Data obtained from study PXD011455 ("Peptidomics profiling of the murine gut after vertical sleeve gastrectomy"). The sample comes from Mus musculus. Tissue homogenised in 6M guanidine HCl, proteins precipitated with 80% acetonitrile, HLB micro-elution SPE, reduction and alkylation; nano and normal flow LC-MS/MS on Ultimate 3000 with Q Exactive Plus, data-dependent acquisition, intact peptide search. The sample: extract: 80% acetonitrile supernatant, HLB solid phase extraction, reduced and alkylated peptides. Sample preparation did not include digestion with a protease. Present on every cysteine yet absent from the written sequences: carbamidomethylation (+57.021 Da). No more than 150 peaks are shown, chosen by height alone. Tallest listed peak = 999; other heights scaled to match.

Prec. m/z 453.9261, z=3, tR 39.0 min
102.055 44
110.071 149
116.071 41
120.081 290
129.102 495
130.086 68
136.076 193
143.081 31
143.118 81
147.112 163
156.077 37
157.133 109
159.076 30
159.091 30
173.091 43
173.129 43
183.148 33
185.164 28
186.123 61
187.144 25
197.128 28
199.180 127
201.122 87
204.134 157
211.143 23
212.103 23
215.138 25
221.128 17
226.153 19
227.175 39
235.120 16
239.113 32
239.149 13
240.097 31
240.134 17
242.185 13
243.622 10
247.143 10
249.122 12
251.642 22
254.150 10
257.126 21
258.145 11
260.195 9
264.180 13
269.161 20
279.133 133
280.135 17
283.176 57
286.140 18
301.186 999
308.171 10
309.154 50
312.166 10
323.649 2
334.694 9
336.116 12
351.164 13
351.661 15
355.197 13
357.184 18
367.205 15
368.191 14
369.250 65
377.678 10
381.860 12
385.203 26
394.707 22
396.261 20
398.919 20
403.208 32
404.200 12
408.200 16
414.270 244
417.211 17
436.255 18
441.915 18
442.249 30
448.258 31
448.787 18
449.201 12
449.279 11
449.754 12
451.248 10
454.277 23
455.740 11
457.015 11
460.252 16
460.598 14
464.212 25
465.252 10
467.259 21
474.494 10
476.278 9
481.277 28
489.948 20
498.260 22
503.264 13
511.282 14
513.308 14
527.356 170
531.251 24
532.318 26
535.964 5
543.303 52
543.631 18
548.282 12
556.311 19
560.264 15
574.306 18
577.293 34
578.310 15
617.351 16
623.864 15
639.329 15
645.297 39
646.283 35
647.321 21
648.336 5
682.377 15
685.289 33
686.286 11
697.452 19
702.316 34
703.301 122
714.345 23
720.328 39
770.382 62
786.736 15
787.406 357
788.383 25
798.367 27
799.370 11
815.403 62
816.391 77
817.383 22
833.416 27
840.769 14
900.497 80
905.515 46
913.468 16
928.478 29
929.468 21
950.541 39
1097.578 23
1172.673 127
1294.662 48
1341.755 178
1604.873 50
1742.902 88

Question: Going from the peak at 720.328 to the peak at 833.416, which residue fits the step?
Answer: Difference 113.088, in line with leucine or isoleucine (L/I) (residue mass 113.084).

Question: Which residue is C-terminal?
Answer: K = lysine.

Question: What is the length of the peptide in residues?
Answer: 12 residues in total.

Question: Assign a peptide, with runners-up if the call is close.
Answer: {"QQKYDGIILPGK": 0.99}

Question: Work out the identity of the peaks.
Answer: 129.102 -> y1-H2O, 130.086 -> y1-NH3, 136.076 -> Y immonium, 147.112 -> y1, 186.123 -> y2-H2O, 204.134 -> y2, 239.113 -> b2-H2O, 240.097 -> b2-NH3, 257.126 -> b2, 264.180 -> y5++, 283.176 -> y3-H2O, 286.140 -> int DGI, 301.186 -> y3, 323.649 -> b5-NH3++, 336.116 -> int YDG, 351.661 -> b6-H2O++, 367.205 -> b3-H2O, 368.191 -> b3-NH3, 396.261 -> y4-H2O, 408.200 -> b7-H2O++, 414.270 -> y4, 417.211 -> b7++, 449.201 -> int YDGI, 464.212 -> int KYDG, 527.356 -> y5, 531.251 -> b4-NH3, 548.282 -> b4, 645.297 -> b5-H2O, 646.283 -> b5-NH3, 697.452 -> y7, 702.316 -> b6-H2O, 703.301 -> b6-NH3, 720.328 -> b6, 815.403 -> b7-H2O, 816.391 -> b7-NH3, 833.416 -> b7, 928.478 -> b8-H2O, 929.468 -> b8-NH3

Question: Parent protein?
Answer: Large ribosomal subunit protein uL5 (Rpl11, Q9CXW4), residues 167 to 178.

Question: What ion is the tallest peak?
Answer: The ion y3 gives the peak at m/z 301.186; it corresponds to the last 3 residues (PGK), charge 1+.

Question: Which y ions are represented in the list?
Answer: y1, y2, y3, y4, y5 and y7.